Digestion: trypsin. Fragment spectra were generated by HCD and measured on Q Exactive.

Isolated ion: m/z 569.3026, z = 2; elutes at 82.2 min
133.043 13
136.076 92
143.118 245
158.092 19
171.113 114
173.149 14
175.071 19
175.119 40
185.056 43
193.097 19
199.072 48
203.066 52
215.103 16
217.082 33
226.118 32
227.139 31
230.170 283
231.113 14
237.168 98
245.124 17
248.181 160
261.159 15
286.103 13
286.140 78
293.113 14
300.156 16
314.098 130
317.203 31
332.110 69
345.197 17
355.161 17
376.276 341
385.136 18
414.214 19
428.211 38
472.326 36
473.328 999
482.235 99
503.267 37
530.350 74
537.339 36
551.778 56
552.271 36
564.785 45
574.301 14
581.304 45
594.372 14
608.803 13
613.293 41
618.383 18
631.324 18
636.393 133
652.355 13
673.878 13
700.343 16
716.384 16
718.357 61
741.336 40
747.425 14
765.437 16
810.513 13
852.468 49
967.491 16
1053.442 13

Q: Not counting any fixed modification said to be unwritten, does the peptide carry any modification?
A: Yes, the peptide carries a TMT 6/10/11-plex tag on K8.

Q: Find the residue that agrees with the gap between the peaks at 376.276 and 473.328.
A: It works out to 97.052, which fits proline (P) (residue mass 97.053).

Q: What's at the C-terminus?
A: K (lysine).

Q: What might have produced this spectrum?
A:
1) AVDSEYPK(+229.16): high, 99%

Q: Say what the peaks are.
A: {"136.076": "imm(Y)", "143.118": "a2", "171.113": "b2", "175.071": "internal DS-CO", "185.056": "internal DS-H2O", "199.072": "internal SE-H2O", "203.066": "internal DS", "215.103": "internal VD", "217.082": "internal SE", "230.170": "intact tag", "286.140": "b3", "293.113": "internal EY", "314.098": "internal DSE-H2O", "332.110": "internal DSE", "355.161": "b4-H2O", "376.276": "y1", "473.328": "y2", "618.383": "y3-H2O", "636.393": "y3", "747.425": "y4-H2O", "765.437": "y4", "852.468": "y5", "967.491": "y6"}

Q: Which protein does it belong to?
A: Matrix metalloproteinase-14 (MMP14, P50281), residues 444 to 451.

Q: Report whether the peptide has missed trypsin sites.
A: No.